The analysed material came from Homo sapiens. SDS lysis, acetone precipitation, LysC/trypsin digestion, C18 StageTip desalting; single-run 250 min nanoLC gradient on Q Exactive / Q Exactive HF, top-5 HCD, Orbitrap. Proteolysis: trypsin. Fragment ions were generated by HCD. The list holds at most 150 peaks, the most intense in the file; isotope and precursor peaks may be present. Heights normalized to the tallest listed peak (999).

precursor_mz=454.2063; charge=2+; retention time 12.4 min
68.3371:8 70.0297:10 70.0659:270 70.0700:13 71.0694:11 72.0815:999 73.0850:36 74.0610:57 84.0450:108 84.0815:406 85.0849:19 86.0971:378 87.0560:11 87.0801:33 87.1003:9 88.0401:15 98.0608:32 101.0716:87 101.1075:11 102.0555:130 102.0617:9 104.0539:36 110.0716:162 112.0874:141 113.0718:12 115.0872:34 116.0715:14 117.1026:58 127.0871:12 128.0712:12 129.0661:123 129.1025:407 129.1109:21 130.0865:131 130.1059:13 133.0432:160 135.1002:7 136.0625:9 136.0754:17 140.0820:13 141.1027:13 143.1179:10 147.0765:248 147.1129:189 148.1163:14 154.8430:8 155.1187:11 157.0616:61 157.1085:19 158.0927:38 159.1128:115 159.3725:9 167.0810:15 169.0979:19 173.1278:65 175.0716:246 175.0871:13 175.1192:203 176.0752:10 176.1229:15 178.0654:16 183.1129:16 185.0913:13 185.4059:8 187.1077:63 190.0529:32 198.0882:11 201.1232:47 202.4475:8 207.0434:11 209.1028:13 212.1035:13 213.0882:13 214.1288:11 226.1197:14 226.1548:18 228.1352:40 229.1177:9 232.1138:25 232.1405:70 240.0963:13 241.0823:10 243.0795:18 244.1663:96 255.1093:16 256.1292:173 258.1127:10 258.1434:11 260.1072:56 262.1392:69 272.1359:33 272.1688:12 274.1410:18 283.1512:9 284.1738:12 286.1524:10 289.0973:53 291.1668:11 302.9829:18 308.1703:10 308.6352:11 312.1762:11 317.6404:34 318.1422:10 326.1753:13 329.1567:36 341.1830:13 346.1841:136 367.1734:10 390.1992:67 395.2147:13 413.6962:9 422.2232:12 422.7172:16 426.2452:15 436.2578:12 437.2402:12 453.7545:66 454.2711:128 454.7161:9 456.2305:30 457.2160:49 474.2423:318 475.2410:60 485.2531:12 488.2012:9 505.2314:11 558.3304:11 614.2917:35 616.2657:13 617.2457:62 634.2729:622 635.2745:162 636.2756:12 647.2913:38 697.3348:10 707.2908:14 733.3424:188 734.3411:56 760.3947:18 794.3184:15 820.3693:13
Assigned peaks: 175.1192 (y1) | 232.1405 (y2) | 346.1841 (y3) | 474.2423 (y4) | 634.2729 (y5) | 317.6404 (y5++) | 733.3424 (y6) | 367.1734 (y6++) | 820.3693 (y7) | 175.0716 (b2) | 274.1410 (b3) | 157.1085 (y1-H2O) | 158.0927 (y1-NH3) | 214.1288 (y2-H2O) | 329.1567 (y3-NH3) | 456.2305 (y4-H2O) | 457.2160 (y4-NH3) | 617.2457 (y5-NH3) | 157.0616 (b2-H2O) | 256.1292 (b3-H2O) | 147.0765 (a2) | 159.1128 (internal-SV-CO) | 169.0979 (internal-SV-H2O) | 187.1077 (internal-SV) | 232.1138 (internal-VC(+57.02)-CO) | 260.1072 (internal-VC(+57.02)) | 289.0973 (internal-C(+57.02)Q) | 72.0815 (immonium V) | 84.0450 (immonium Q-NH3) | 87.0560 (immonium N) | 101.0716 (immonium Q) | 112.0874 (immonium R-NH3) | 133.0432 (immonium C(cam)) | 73.0850 (immonium V 13C) | 176.0752 (b2 13C) | 176.1229 (y1 13C) | 318.1422 (y5++ 13C) | 475.2410 (y4 13C) | 635.2745 (y5 13C) | 636.2756 (y5 13C2) | 734.3411 (y6 13C)
Peptide candidates:
1) SSVC(+57.02)QNGR (prob. 0.99)
Molecular formula: C33H58N14O14S
Mass error: +0.3 ppm
Bonds covered: 7 of 7
Protein's organism: Homo sapiens
Precursor neutral mass: 906.398 Da
Order taken from the database: none